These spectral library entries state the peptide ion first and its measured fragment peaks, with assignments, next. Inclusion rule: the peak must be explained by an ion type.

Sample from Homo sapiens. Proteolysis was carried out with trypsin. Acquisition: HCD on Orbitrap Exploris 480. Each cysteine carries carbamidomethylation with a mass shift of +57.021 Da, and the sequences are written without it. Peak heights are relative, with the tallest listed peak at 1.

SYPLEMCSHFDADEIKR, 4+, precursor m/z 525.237
- 110.071 (0.07) Imm-H,
- 120.080 (0.12) Imm-F,
- 136.075 (0.24) Imm-Y,
- 175.119 (0.13) y1+,
- 183.148 (0.40) int PL-CO,
- 211.144 (0.12) int PL,
- 223.107 (1.00) a2+,
- 251.102 (0.12) b2+,
- 303.212 (0.08) y2+,
- 462.714 (0.50) y15++++,
- 462.965 (0.43) y15++++ iso1,
- 546.572 (0.06) y13+++,
- 584.269 (0.09) y14+++,
- 616.617 (0.35) y15+++,
- 689.316 (0.12) y11++,
- 754.833 (0.25) y12++,
- 810.345 (0.14) y13-H2O++,
- 819.353 (0.43) y13++,
- 846.429 (0.11) y7+,
- 875.896 (0.20) y14++,
- 993.501 (0.12) y8+
Reliability: almost certain

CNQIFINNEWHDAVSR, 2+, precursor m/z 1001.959
- 175.119 (0.07) y1+,
- 262.150 (0.19) y2+,
- 275.080 (0.32) b2+,
- 361.217 (0.11) y3+,
- 386.113 (0.12) b3-NH3+,
- 403.138 (1.00) b3+,
- 432.255 (0.28) y4+,
- 488.225 (0.15) a4+,
- 499.195 (0.12) b4-NH3+,
- 516.222 (0.47) b4+,
- 547.281 (0.23) y5+,
- 635.294 (0.07) a5+,
- 646.261 (0.15) b5-NH3+,
- 663.289 (0.24) b5+,
- 684.340 (0.32) y6+,
- 744.357 (0.11) y12++,
- 759.345 (0.07) b6-NH3+,
- 776.373 (0.11) b6+,
- 856.414 (0.08) y14-NH3++,
- 870.417 (0.28) y7+,
- 993.449 (0.49) parent-NH3++,
- 999.466 (0.15) y8+,
- 1113.504 (0.24) y9+,
- 1210.525 (0.08) y10-NH3+,
- 1227.547 (0.88) y10+,
- 1323.613 (0.06) y11-NH3+,
- 1340.630 (0.54) y11+,
- 1470.683 (0.10) y12-NH3+,
- 1487.701 (0.99) y12+,
- 1600.778 (0.22) y13+
Reliability: almost certain